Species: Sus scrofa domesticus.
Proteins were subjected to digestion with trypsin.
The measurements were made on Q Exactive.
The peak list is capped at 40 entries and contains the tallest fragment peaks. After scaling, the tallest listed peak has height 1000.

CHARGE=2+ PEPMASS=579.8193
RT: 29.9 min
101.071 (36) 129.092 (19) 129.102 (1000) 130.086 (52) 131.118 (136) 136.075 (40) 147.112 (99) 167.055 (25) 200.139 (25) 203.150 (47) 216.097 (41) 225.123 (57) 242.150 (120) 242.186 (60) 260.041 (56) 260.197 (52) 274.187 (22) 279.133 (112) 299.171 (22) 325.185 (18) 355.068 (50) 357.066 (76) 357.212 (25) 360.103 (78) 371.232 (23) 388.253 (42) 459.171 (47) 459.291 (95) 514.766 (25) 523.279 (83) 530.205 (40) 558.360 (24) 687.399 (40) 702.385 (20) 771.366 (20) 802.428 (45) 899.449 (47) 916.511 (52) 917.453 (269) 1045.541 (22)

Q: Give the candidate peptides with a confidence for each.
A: LKDDEVAQLK
Chance of being right: 90%
Other possibilities: none close

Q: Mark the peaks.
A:
101.071  imm Q
129.102  y1-H2O
130.086  y1-NH3
147.112  y1
242.186  b2
260.197  y2
299.171  internal VAQ
357.212  b3
360.103  internal DDE
371.232  y3-NH3
388.253  y3
459.171  internal DDEV
459.291  y4
514.766  y9-NH3^2
523.279  y9^2
558.360  y5
687.399  y6
802.428  y7
899.449  b8
917.453  y8
1045.541  y9

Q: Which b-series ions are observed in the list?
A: b2, b3 and b8.

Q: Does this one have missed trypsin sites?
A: 1, located after K2.

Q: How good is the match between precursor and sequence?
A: Theory gives m/z 579.8219; the error is then -4.4 ppm.

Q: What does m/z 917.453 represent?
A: m/z 917.453 is due to y8, that is, the last 8 residues (DDEVAQLK), charge 1+.